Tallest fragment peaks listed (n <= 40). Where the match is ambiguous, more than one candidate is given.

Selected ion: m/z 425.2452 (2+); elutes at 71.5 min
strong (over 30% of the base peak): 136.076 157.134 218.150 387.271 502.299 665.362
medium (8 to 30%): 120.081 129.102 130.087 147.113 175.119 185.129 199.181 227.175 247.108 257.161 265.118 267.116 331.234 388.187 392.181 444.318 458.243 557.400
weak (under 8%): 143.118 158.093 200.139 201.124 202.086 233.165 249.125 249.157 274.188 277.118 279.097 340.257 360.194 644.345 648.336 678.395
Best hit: AIYDIVR
Assignment confidence: 99%
Modifications: none | Chemical formula: C39H64N10O11 | Calculated mass: 848.4756 Da | Share of listed intensity explained: 53% | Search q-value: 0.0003 | Protein match: UDP-N-acetylglucosamine 1-carboxyvinyltransferase (murA, A0AAI8MMJ4) | Protein's organism: Helicobacter cinaedi | Precursor neutral mass: 848.476 Da | Residues whose order the peaks leave open: A1-I2
Peaks accounted for:
136.08 immonium Y
157.13 a2
158.09 y1-17
175.12 y1
185.13 b2
257.16 y2-17
274.19 y2
279.10 int(YD)
387.27 y3
392.18 int(IYD)
502.30 y4
648.34 y5-17
665.36 y5

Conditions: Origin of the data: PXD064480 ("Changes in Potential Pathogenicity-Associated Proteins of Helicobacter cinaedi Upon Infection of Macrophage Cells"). The sample comes from Helicobacter cinaedi CCUG 18818 = ATCC BAA-847. Sample conditions: strain: ATCC BAA-847. Proteins were cut into peptides with trypsin. Instrument for these spectra: Q Exactive HF.